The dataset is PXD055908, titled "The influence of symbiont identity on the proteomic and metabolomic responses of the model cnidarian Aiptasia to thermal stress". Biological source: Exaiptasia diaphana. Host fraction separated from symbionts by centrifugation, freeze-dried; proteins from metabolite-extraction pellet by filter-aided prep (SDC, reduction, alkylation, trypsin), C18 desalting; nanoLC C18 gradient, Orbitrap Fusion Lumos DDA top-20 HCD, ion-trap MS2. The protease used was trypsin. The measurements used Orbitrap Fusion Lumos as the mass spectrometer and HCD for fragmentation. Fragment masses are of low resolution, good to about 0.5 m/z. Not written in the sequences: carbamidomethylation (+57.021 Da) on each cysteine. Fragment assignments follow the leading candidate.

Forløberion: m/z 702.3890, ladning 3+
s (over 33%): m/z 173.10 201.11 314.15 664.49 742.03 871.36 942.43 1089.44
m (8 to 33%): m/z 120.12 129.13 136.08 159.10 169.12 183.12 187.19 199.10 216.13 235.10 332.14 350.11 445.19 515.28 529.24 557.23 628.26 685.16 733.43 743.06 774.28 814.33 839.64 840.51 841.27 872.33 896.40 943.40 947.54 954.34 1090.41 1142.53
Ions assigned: {"841.27": "y9", "954.34": "y10 +I", "742.03": "y15²⁺", "896.40": "y18²⁺ +LPV", "201.11": "b2 +TV", "314.15": "b3 +I", "129.13": "y1-H2O", "183.12": "b2-H2O", "173.10": "a2", "120.12": "immonium F"}
Top candidate: TVILPVPAFNVINGGSHAGNK
Confidence: good, 90%
Competing matches: nothing close
Chemical formula: C95H153N27O27 | Monoisotopic mass: 2104.1429 Da | Precursor error: +1.1 ppm | Matched intensity: 33% | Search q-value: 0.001 | Neutral mass: 2104.145 Da | Order not shown by the fragments: T1-V2, L4-V6, P7-V11, N13-K21